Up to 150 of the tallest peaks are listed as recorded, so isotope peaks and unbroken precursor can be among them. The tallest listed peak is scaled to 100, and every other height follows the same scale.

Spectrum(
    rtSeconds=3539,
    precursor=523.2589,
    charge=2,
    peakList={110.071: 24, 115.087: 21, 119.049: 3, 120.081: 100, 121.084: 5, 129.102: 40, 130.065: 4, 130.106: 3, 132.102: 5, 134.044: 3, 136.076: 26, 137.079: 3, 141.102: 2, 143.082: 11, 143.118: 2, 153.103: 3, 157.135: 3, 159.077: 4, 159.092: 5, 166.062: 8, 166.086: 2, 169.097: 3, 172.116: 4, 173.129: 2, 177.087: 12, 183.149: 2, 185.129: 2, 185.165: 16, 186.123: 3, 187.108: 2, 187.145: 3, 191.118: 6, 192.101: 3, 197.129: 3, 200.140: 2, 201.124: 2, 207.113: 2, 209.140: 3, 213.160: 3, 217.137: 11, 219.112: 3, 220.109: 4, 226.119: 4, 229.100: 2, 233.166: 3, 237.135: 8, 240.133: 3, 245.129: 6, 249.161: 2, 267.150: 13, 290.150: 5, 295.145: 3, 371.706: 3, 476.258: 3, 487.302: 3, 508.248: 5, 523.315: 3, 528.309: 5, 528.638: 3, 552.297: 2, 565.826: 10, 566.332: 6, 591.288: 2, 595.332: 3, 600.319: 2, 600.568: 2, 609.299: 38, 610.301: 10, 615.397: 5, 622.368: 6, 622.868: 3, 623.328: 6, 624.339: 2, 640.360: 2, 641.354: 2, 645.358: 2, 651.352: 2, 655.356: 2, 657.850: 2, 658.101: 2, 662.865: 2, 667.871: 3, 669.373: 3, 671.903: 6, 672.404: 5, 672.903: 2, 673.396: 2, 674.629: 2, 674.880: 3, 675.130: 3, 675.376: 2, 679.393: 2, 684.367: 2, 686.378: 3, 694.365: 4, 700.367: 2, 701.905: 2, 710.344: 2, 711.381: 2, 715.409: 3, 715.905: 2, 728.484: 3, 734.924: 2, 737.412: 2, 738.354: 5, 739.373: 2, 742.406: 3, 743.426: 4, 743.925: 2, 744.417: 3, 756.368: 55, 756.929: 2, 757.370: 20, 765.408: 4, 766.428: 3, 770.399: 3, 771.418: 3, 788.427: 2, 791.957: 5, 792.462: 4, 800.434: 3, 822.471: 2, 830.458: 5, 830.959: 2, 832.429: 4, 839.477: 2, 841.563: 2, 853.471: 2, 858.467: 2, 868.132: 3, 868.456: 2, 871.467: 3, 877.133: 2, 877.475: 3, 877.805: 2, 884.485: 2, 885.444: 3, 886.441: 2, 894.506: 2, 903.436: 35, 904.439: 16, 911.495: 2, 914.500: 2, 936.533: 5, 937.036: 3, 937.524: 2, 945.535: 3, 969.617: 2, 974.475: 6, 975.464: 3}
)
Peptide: AAFFTRAFD
Reliability: 0.99
Alternatives: none
Calculated mass: 1044.5029 Da; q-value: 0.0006; Precursor neutral mass: 1044.503 Da; Order not fixed by the main ion series: none
Interpreted peaks:
a2	115.087
imm. F	120.081
imm. F isotope	121.084
y1	134.044
b2	143.082
internal-AF-CO	191.118
internal-AF	219.112
internal-FF-CO	267.150
b3	290.150
internal-FF	295.145
internal-FTRA	476.258
y4	508.248
y5-H2O	591.288
y5	609.299
y5 isotope	610.301
b6	694.365
a7	737.412
y6-H2O	738.354
y6	756.368
y6 isotope	757.370
b7	765.408
y7	903.436
y7 isotope	904.439
y8	974.475

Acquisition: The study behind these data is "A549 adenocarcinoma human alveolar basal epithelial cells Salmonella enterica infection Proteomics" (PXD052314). The study's record names Escherichia coli and Homo sapiens. Experimental condition: strain: A549; material: cells. The analysis was done without digesting the sample with a protease. Spectra were recorded on Orbitrap Exploris 480 using HCD fragmentation.